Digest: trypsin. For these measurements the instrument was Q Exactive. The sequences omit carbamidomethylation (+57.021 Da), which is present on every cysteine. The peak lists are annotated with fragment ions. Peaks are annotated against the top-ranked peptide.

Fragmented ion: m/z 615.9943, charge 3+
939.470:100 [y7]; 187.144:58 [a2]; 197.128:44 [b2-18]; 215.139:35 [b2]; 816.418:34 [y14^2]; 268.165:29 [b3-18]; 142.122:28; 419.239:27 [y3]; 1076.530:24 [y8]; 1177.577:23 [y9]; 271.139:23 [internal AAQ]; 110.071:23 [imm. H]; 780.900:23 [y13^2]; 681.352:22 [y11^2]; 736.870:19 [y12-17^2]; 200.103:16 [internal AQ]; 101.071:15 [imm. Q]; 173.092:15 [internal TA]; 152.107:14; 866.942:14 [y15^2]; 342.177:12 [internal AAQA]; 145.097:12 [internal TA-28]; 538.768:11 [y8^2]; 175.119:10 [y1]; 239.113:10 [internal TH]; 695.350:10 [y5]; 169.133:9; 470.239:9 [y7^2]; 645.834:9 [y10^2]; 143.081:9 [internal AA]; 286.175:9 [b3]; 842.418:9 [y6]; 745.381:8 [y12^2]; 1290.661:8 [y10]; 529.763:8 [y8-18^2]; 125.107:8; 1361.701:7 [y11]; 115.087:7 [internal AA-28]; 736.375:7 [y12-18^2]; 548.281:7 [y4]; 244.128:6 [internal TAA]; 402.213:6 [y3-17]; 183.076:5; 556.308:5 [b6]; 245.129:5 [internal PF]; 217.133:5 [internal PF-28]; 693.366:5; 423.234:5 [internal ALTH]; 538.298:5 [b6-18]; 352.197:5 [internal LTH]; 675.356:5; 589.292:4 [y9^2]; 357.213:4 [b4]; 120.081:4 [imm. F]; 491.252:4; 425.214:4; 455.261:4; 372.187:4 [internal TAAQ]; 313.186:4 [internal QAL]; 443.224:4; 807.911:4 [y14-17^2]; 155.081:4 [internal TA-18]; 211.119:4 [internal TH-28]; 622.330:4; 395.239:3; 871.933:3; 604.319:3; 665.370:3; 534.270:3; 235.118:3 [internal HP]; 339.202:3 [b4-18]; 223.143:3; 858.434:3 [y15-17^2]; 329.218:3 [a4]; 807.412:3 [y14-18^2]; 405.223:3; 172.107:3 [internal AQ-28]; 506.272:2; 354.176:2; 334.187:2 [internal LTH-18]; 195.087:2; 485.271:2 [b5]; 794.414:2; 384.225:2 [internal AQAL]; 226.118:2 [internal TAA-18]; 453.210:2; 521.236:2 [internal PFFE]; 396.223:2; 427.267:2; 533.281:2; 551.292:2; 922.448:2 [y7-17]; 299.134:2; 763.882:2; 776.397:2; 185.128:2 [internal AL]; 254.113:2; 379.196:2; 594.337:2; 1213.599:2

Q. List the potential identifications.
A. LTAAQALTHPFFEPFR, probability 99%

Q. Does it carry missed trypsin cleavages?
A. No.

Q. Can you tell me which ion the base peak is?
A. Identity of m/z 939.470: y7 - the last 7 residues (PFFEPFR), charge 1+.

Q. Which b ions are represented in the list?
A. b2, b3, b4, b5 and b6.

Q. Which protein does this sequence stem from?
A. Mitogen-activated protein kinase 13 (MAPK13, O15264), residues 297 to 312.